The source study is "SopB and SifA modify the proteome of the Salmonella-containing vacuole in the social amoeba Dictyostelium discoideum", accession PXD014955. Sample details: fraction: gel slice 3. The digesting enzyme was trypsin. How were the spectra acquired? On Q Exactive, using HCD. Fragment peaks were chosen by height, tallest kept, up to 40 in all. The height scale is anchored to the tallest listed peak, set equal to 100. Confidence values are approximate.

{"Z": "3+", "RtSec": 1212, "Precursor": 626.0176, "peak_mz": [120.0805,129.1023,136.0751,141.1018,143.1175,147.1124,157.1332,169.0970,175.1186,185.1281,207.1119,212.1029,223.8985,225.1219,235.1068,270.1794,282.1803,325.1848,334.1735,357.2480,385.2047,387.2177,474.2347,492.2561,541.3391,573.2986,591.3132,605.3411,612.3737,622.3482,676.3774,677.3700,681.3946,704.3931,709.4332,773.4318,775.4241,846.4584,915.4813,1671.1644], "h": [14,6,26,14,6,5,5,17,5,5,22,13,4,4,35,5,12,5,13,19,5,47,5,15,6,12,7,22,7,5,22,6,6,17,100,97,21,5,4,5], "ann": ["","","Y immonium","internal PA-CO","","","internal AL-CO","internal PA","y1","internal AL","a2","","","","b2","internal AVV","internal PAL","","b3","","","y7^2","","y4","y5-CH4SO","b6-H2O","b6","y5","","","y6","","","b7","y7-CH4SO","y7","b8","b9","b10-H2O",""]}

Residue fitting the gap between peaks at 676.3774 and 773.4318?
The observed gap, 97.0544, agrees with the residue mass of proline (P), 97.0528.

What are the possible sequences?
1) YAVVSALAASAVPALVM[+15.9949]AR (near certain, 99%)

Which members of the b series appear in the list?
b2, b3, b6, b7, b8 and b9.

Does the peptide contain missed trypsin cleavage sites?
Missed cleavages: none.

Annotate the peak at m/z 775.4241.
m/z 775.4241 = b8; the first 8 residues (YAVVSALA), charge 1+.

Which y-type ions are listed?
y1, y4, y5, y6 and y7.